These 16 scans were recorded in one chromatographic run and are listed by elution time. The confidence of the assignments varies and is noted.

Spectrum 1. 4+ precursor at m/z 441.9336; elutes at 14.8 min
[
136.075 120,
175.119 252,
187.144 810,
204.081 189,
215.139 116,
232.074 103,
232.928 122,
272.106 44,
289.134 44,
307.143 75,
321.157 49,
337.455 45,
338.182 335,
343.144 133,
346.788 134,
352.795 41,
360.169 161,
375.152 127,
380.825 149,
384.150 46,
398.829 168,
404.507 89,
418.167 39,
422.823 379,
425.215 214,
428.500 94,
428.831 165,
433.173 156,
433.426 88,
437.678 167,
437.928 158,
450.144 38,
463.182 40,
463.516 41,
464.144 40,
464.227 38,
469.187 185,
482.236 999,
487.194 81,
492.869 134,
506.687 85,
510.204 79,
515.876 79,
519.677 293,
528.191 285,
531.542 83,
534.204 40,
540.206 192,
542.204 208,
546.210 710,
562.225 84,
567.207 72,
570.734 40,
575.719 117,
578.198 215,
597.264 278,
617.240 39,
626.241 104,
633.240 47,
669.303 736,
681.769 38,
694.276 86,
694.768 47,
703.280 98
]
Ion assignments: no assignments
Top candidate: none found

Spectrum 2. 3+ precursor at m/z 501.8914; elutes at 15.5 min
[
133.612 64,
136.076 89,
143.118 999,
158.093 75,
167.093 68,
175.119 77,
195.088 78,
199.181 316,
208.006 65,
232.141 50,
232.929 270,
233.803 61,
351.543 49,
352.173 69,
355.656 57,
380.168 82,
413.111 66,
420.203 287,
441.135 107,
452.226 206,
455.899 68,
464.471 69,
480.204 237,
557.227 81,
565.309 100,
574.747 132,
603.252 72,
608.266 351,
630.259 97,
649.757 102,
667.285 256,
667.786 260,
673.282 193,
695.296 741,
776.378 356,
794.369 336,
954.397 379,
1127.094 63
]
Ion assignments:
a2 143.12
y7 695.30
y9 954.40
y6 608.27
y8 794.37
y4 420.20
y12++ iso1 667.79
y12++ 667.29
y10++ 574.75
int(QGH[Carbamidomethyl]) 380.17
y1 175.12
y1-NH3 158.09
y11++ 603.25
b6++ 355.66
y2 232.14
Top candidate: IGQGH[Carbamidomethyl]C[Carbamidomethyl]VSGMGMGR
Confidence: medium
Next best: [Carbamidomethyl]-IGQGHC[Carbamidomethyl]VSGMGMGR, very low
The site of the modification is ambiguous.
Source protein: Fibrillin-1 (FBN1, P35555) | Residues: 2681-2694 | Organism: Homo sapiens

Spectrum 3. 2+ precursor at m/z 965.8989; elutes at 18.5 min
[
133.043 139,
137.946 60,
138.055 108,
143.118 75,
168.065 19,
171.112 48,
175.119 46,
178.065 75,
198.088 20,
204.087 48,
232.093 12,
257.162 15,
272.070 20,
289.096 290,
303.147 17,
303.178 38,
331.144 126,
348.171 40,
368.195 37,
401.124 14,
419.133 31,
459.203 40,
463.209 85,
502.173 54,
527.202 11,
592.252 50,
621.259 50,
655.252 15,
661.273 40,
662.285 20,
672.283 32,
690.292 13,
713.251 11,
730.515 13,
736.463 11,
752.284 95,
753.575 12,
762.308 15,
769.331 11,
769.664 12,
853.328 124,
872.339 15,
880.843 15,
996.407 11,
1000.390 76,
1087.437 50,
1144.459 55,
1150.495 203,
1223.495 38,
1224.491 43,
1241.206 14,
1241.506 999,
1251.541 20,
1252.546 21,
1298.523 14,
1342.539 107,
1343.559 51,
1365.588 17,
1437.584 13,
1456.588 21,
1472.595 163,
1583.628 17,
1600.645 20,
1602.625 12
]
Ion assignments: no assignments
Top candidate: unassigned

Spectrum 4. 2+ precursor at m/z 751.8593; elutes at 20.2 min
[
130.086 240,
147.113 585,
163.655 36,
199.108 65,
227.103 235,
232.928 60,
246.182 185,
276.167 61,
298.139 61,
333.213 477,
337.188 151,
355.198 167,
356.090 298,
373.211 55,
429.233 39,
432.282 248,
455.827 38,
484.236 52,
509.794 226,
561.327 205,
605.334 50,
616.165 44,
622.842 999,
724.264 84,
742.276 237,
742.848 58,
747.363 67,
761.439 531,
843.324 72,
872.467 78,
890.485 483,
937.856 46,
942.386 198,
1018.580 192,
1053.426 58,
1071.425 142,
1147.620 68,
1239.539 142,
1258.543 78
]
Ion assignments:
y11++ 622.84
y1 147.11
y7 761.44
y8 890.49
y3 333.21
b3 356.09
y4 432.28
y1-NH3 130.09
b6 742.28
int(PE) 227.10
y9++ 509.79
y5 561.33
b8 942.39
y9 1018.58
y2 246.18
int(PEK) 355.20
int(PEK-H2O) 337.19
b9 1071.43
b6-H2O 724.26
y8-H2O 872.47
b7 843.32
y10 1147.62
int(PE-CO) 199.11
precursor-H2O++ 742.85
b9-H2O 1053.43
int(TVEV) 429.23
Top candidate: C[Pyro-carbamidomethyl]DPEKETVEVSVK
Confidence: medium

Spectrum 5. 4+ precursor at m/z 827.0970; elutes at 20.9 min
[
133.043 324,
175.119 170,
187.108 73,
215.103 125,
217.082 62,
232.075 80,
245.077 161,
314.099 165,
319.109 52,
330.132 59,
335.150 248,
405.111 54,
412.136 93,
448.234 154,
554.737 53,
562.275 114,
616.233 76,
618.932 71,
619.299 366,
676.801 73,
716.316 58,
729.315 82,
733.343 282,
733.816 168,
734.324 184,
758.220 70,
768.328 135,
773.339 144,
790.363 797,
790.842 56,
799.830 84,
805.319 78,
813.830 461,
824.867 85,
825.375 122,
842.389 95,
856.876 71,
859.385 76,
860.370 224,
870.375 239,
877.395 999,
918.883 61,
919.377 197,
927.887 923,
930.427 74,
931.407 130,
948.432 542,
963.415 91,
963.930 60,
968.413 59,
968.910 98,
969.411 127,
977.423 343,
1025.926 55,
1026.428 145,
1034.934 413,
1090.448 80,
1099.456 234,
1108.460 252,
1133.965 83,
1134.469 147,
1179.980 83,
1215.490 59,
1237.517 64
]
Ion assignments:
y8 877.40
b15++ 927.89
y7 790.36
y9 948.43
b13++ 813.83
b17++ 1034.93
y5 619.30
b16++ 977.42
a1 133.04
y6 733.34
y10 1108.46
y2 335.15
b14++ 870.38
b18++ 1099.46
y8-NH3 860.37
b15-NH3++ 919.38
b12++ iso1 734.32
y1 175.12
b12++ 733.82
int(DE) 245.08
y3 448.23
b17-NH3++ 1026.43
y7-NH3 773.34
y9-NH3 931.41
b16-NH3++ iso1 969.41
int(DV) 215.10
b7-NH3 825.38
y4 562.28
b16-NH3++ 968.91
b3 412.14
b6 729.32
y10-H2O 1090.45
int(C[Carbamidomethyl]A) 232.08
b13-NH3++ 805.32
y8-H2O 859.39
b5 616.23
y9-H2O 930.43
int(DV-CO) 187.11
b15+++ 618.93
y11 1237.52
int(DE-CO) 217.08
b15-H2O++ 918.88
int(DVD) 330.13
b16-H2O++ 968.41
y6-NH3 716.32
b17-H2O++ 1025.93
int(DEC[Carbamidomethyl]) 405.11
y10++ 554.74
int(C[Carbamidomethyl]AS) 319.11
Top candidate: C[Carbamidomethyl]NHGFILSH[Carbamidomethyl]NNDC[Carbamidomethyl]IDVDEC[Carbamidomethyl]ASGNGNLC[Carbamidomethyl]R
Confidence: medium
Next best: C[Carbamidomethyl]NHGFILSHNND[Carbamidomethyl]C[Carbamidomethyl]IDVDEC[Carbamidomethyl]ASGNGNLC[Carbamidomethyl]R, very low
The site of the modification is ambiguous.

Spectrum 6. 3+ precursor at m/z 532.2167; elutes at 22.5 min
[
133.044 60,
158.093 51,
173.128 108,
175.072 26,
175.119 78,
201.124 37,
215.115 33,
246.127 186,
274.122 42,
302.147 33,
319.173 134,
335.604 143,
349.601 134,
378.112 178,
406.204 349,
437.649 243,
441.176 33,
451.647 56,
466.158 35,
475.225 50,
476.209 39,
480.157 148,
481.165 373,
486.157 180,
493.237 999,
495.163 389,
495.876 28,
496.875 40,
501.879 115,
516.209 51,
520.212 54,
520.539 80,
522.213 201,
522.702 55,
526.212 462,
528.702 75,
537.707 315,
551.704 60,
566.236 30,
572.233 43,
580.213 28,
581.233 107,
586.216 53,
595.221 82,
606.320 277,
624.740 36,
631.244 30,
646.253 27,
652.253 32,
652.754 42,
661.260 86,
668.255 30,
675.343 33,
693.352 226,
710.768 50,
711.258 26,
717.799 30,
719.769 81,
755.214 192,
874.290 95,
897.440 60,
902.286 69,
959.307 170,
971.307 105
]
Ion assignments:
y5 493.24
precursor-H2O+++ 526.21
y4 406.20
y6 606.32
y7 693.35
b6 755.21
a2 246.13
y3 319.17
int(SL-CO) 173.13
b8-H2O 971.31
a7 874.29
y12++ 661.26
y1 175.12
b7 902.29
y9 897.44
a1 133.04
y1-NH3 158.09
y5-H2O 475.23
b2 274.12
y12-NH3++ 652.75
y5-NH3 476.21
int(SL) 201.12
y12+++ 441.18
y3-NH3 302.15
y7-H2O 675.34
y2-NH3 215.12
y12-H2O++ 652.25
y13++ 717.80
int(SS) 175.07
Top candidate: C[Carbamidomethyl]LC[Carbamidomethyl]PEGFSLSSSGR, carrying a calcium ion in place of two protons (+37.947 Da) at an undetermined site
Confidence: fairly high
Source protein: Fibrillin-1 (FBN1, P35555) | Residues: 2038-2051 | Organism: Homo sapiens

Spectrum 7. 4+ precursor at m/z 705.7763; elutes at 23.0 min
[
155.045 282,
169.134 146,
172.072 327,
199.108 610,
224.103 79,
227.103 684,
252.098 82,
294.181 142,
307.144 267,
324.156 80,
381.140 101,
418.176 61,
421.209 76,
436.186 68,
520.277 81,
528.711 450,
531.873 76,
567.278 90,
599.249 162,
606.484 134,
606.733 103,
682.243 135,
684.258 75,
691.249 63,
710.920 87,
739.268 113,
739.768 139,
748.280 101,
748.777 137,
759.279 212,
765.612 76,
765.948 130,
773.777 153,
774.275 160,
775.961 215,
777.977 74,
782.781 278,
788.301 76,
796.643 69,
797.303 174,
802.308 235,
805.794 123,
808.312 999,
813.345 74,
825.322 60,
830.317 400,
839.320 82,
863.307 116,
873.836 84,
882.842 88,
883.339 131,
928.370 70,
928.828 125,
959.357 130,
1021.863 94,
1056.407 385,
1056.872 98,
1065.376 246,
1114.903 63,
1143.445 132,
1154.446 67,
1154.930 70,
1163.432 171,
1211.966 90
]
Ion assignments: no assignments
Top candidate: unassigned

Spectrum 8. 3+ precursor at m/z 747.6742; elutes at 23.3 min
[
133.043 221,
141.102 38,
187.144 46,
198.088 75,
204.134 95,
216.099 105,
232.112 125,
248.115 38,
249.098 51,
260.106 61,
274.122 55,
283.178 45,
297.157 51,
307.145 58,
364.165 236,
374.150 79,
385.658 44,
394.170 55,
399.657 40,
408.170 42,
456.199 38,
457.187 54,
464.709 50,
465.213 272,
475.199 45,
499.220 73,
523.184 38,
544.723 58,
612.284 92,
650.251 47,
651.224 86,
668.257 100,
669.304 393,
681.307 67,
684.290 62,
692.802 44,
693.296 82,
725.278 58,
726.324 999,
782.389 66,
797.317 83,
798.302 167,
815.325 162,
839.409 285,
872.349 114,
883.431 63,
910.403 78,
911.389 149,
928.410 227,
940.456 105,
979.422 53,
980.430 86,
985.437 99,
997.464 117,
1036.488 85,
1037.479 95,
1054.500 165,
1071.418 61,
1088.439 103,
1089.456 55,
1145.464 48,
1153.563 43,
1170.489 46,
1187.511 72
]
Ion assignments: no assignments
Top candidate: unknown

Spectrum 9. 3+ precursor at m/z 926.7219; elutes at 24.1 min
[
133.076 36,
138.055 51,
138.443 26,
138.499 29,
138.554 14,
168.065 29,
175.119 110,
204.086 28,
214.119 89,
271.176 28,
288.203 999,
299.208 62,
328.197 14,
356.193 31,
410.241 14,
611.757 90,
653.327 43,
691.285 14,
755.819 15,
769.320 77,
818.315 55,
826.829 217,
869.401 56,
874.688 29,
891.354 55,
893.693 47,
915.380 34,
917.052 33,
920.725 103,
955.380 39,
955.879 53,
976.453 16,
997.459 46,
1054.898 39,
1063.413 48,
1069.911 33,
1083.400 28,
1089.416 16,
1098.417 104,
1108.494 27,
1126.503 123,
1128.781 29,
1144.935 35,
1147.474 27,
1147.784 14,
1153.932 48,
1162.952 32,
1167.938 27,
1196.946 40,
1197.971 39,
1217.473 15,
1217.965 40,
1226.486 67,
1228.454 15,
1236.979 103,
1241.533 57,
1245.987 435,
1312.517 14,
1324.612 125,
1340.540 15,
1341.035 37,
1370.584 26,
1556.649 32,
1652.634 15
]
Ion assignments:
y2 288.20
y9 1126.50
y1 175.12
y19++ 1098.42
precursor-H2O+++ 920.73
b3 214.12
y22++ 1226.49
y10 1241.53
y7 869.40
y20-NH3++ 1153.93
y25+++ 893.69
y8 997.46
y5 653.33
y22-NH3++ 1217.97
y21++ 1197.97
y18++ 1069.91
y12 1556.65
y24+++ 874.69
y2-NH3 271.18
y9-H2O 1108.49
y11 1370.58
y19-H2O++ 1089.42
y22-H2O++ 1217.47
Top candidate: VGGLGAQGPSGSSEWEDEQSEYSDIR with a calcium ion in place of two protons (+37.947 Da); the site is not settled
Confidence: fairly high
Source protein: Stanniocalcin-2 (STC2, O76061) | Residues: 276-301 | Organism: Homo sapiens

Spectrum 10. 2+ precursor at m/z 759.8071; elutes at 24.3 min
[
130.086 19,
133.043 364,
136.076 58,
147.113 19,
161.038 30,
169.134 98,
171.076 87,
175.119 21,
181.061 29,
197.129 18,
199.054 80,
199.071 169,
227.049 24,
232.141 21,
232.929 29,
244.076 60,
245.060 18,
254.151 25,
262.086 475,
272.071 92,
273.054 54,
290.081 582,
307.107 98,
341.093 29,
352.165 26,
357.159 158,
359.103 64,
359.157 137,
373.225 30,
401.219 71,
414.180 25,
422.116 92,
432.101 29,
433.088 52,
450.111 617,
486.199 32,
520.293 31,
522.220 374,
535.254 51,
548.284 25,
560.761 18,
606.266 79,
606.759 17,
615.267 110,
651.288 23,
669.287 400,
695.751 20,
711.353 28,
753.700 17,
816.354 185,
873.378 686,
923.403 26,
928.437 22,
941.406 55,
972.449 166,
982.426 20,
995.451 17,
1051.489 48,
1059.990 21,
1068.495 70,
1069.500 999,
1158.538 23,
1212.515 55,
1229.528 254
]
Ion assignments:
y9 1069.50
y7 873.38
b3 450.11
b2 290.08
a2 262.09
y5 669.29
y4 522.22
a1 133.04
y10 1229.53
y6 816.35
y8 972.45
int(C[Carbamidomethyl]PV) 357.16
y3 359.16
y10++ 615.27
int(PV-CO) 169.13
b2-H2O 272.07
a3 422.12
y10-H2O++ 606.27
int(PVGF) 401.22
imm Y 136.08
y10-NH3 1212.52
y9++ 535.25
y9-H2O 1051.49
int(EC[Carbamidomethyl]PV) 486.20
b3-H2O 432.10
int(PVGFFY) 711.35
int(GFF) 352.17
int(C[Carbamidomethyl]PVG) 414.18
int(PVG) 254.15
int(PVGFF) 548.28
y1 147.11
y1-NH3 130.09
int(PV) 197.13
y10-NH3++ 606.76
Top candidate: C[Carbamidomethyl]EC[Carbamidomethyl]PVGFFYN[Ammonia-loss]DK
Confidence: medium

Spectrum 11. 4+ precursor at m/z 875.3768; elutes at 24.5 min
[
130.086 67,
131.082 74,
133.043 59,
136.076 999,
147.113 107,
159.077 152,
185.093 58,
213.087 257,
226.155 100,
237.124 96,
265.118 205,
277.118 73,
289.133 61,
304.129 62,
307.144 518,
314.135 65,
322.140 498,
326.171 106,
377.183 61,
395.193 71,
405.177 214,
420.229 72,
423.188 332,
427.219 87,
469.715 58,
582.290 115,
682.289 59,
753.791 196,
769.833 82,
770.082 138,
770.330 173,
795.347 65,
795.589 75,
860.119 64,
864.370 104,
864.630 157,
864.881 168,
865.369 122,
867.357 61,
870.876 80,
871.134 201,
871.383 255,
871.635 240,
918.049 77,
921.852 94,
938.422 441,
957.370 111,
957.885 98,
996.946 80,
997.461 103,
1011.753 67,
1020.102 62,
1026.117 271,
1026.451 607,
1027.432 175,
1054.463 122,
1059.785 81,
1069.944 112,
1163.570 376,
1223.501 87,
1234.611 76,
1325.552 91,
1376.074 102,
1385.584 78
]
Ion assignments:
imm Y 136.08
y2 307.14
b3 322.14
y7 938.42
y9 1163.57
b4 423.19
int(PD) 213.09
precursor-H2O++++ iso2 871.38
precursor-H2O++++ iso3 871.64
b4-H2O 405.18
int(YT) 265.12
precursor-H2O++++ iso1 871.13
b2 159.08
y9++ 582.29
y1 147.11
int(PDI) 326.17
y23++ 1376.07
int(PK) 226.16
int(YT-CO) 237.12
y22++ 1325.55
int(TPDI) 427.22
y27+++ 1059.79
precursor-H2O++++ 870.88
y10 1234.61
a2 131.08
y3 420.23
a4 395.19
y1-NH3 130.09
int(TPD) 314.14
b3-H2O 304.13
y2-H2O 289.13
imm C(cam) 133.04
y7++ 469.72
int(PD-CO) 185.09
Top candidate: TGYTPDITGTSC[Carbamidomethyl]VDLNEC[Carbamidomethyl]NQAPKPC[Carbamidomethyl]NFIC[Carbamidomethyl]K and a calcium ion in place of two protons (+37.947 Da), position not fixed by the fragments
Confidence: low

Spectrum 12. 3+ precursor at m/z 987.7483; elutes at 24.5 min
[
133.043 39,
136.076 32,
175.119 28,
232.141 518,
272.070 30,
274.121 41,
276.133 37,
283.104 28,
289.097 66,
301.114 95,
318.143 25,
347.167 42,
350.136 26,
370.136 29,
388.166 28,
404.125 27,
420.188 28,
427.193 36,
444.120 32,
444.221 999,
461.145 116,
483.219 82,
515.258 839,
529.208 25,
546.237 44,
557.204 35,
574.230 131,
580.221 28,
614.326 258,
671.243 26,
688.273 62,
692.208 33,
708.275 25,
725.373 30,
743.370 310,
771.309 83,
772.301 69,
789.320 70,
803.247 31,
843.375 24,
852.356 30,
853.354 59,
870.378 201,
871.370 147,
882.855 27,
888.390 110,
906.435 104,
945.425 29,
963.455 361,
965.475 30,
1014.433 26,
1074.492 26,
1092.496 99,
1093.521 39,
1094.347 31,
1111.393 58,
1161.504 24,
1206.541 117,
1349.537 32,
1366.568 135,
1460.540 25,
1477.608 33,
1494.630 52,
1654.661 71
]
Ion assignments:
y4 444.22
y5 515.26
y2 232.14
y9 963.46
y7 743.37
y6 614.33
b8-H2O 870.38
b8-NH3 871.37
y12 1366.57
b5 574.23
y11 1206.54
b4 461.15
b8 888.39
y8 906.44
y10 1092.50
b3 301.11
b7-H2O 771.31
y14 1654.66
b7 789.32
b7-NH3 772.30
int(QC[Carbamidomethyl]) 289.10
b6 688.27
y13 1494.63
a5 546.24
y3 347.17
int(C[Carbamidomethyl]I) 274.12
imm C(cam) 133.04
int(FQ) 276.13
y4-NH3 427.19
b5-NH3 557.20
y13-NH3 1477.61
b4-NH3 444.12
y12-NH3 1349.54
imm Y 136.08
b3-H2O 283.10
y1 175.12
int(GSFQ) 420.19
int(C[Carbamidomethyl]IN) 388.17
y15-H2O++ 882.86
int(C[Carbamidomethyl]NE) 404.13
b6-NH3 671.24
b10-H2O 1014.43
y10-H2O 1074.49
int(EGY) 350.14
b11-H2O 1161.50
Top candidate: N[Deamidated]GQC[Carbamidomethyl]INTVGSFQC[Carbamidomethyl]QC[Carbamidomethyl]NEGYEVAPDGR
Confidence: fairly high
Mods: deamidation on N1, carbamidomethylation on C4, carbamidomethylation on C13 and carbamidomethylation on C15 | Intensity explained: 90% | Bonds covered: 20 of 25 | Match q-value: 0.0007 | Source protein: Fibrillin-1 (FBN1, P35555) | Residues: 1944-1969 | Organism: Homo sapiens

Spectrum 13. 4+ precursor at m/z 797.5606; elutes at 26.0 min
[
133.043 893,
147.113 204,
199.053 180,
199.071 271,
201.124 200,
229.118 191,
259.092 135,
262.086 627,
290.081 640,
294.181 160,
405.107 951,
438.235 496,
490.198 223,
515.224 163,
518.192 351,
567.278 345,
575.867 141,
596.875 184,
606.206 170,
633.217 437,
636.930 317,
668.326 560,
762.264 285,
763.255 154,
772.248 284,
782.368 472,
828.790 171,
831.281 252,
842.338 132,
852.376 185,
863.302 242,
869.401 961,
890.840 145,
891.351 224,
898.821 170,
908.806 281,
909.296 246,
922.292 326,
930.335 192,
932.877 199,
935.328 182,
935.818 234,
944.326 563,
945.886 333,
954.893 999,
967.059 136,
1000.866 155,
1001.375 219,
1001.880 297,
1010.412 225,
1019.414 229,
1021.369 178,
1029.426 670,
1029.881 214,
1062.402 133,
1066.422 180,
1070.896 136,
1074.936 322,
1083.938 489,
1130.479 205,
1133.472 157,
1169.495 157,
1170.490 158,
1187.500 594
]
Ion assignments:
y17++ 954.89
y8 869.40
b3 405.11
a1 133.04
y9 1029.43
b2 290.08
a2 262.09
y11 1187.50
y6 668.33
y4 438.24
y19++ 1083.94
y7 782.37
b5 633.22
b4 518.19
y5 567.28
y17-H2O++ 945.89
b7 922.29
y19-H2O++ 1074.94
b6 762.26
y18++ 1019.41
y18-H2O++ 1010.41
a4 490.20
y10 1130.48
y1 147.11
int(DI-CO) 201.12
int(DI) 229.12
y8-NH3 852.38
b8 1021.37
y9++ 515.22
y2 294.18
y11-H2O iso1 1170.49
y20++ 1133.47
y11-H2O 1169.50
int(EE) 259.09
Top candidate: C[Carbamidomethyl]EDIDEC[Carbamidomethyl]VEEPEIC[Carbamidomethyl]ALGTC[Carbamidomethyl]SNTEGSFK with a calcium ion in place of two protons (+37.947 Da) (unlocalised)
Confidence: fairly high
Source protein: Fibrillin-1 (FBN1, P35555) | Residues: 2011-2037 | Organism: Homo sapiens

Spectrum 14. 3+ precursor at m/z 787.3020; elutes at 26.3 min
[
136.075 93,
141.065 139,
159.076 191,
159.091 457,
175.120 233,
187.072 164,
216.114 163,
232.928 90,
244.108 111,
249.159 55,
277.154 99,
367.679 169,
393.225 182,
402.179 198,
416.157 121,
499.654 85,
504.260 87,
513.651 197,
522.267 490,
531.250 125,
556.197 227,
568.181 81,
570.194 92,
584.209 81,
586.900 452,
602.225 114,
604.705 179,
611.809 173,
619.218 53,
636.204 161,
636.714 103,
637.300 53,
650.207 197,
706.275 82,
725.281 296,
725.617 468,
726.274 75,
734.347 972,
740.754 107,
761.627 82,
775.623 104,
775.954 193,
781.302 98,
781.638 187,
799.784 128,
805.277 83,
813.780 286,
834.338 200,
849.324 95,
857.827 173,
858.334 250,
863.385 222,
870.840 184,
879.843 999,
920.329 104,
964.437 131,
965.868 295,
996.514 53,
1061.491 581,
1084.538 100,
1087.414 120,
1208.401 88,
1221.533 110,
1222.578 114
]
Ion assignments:
y14++ 879.84
y6 734.35
y9 1061.49
y4 522.27
y18+++ iso1 725.62
imm W 159.09
y18+++ 725.28
y16++ 965.87
y1 175.12
y7 863.39
a2 159.08
precursor-H2O+++ iso1 781.64
y14-H2O++ 870.84
y3 393.23
y6++ 367.68
b2 187.07
int(GW-CO) 216.11
y8 964.44
y9++ 531.25
int(GWGD) 416.16
y18++ 1087.41
b6 602.23
int(GW) 244.11
y10 1221.53
precursor-H2O+++ 781.30
y4-H2O 504.26
y17+++ 706.28
b6-H2O 584.21
y5 637.30
Top candidate: GEGWGDPC[Carbamidomethyl]ELC[Carbamidomethyl]PTEPDEAFR plus a calcium ion in place of two protons (+37.947 Da), site not determined
Confidence: fairly high
Source protein: Fibrillin-1 (FBN1, P35555) | Residues: 2089-2108 | Organism: Homo sapiens

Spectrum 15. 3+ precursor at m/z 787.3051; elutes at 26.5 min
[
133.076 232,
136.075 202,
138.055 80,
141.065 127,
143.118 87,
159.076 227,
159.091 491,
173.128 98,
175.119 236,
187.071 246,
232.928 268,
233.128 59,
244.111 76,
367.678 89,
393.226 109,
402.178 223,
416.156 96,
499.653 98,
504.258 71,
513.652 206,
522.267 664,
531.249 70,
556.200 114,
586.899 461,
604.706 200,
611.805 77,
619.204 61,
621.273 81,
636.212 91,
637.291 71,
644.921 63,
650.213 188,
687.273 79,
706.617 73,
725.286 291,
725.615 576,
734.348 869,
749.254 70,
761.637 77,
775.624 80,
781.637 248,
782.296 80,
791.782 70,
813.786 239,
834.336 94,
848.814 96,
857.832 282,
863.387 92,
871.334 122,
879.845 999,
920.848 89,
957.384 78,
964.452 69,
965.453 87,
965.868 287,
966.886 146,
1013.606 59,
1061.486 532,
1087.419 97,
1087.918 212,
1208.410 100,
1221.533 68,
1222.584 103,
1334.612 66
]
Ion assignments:
y14++ 879.85
y6 734.35
y4 522.27
y18+++ iso1 725.62
y9 1061.49
imm W 159.09
y18+++ 725.29
y16++ 965.87
precursor-NH3+++ 781.64
b2 187.07
y1 175.12
a2 159.08
y18++ iso1 1087.92
y14-NH3++ 871.33
y3 393.23
y18++ 1087.42
int(GWGD) 416.16
y7 863.39
y6++ 367.68
y5 637.29
y4-H2O 504.26
y9++ 531.25
y10 1221.53
y11 1334.61
Top candidate: GEGWGDPC[Carbamidomethyl]ELC[Carbamidomethyl]PTEPDEAFR, carrying a potassium ion in place of a proton (+37.956 Da) at an undetermined site
Confidence: fairly high
Source protein: Fibrillin-1 (FBN1, P35555) | Residues: 2089-2108 | Organism: Homo sapiens

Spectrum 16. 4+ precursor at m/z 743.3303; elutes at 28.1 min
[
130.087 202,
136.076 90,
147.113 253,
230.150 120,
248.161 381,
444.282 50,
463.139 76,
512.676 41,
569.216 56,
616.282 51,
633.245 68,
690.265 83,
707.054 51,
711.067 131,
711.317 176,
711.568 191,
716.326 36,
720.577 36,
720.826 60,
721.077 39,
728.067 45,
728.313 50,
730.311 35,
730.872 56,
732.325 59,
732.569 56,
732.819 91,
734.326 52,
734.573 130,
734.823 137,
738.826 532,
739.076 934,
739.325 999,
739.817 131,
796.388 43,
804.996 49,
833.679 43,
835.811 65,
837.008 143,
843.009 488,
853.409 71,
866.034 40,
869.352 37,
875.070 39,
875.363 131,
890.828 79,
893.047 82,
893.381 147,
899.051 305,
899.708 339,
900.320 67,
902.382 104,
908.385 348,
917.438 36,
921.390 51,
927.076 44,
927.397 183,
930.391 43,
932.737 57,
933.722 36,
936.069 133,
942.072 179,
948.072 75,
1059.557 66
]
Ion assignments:
precursor-NH3++++ iso1 739.33
precursor-NH3++++ 739.08
precursor-H2O++++ 738.83
y2 248.16
y1 147.11
y1-NH3 130.09
y24++++ iso2 711.57
y24++++ iso1 711.32
y24++++ 711.07
y2-H2O 230.15
imm Y 136.08
y15++ 853.41
y10 1059.56
y13++ 730.87
y4 444.28
y14++ 796.39
y16++ 917.44
Top candidate: EGYC[Carbamidomethyl]FTEVLQNMC[Carbamidomethyl]QIGSSNRNPVTK + a potassium ion in place of a proton (+37.956 Da) (site open)
Confidence: low

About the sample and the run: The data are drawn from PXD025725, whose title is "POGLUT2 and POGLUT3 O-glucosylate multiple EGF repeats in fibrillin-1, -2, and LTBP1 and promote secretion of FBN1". Sample: Homo sapiens. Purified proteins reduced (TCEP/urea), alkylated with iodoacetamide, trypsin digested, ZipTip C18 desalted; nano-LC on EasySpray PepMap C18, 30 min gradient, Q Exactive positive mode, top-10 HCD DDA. Sample details: strain: HEK293T; material: recombinant protein purified from conditioned medium; genotype: wild type; protein: FBN1 C-terminal fragment. Proteins were cut into peptides with trypsin. Recorded with HCD fragmentation (instrument: Q Exactive).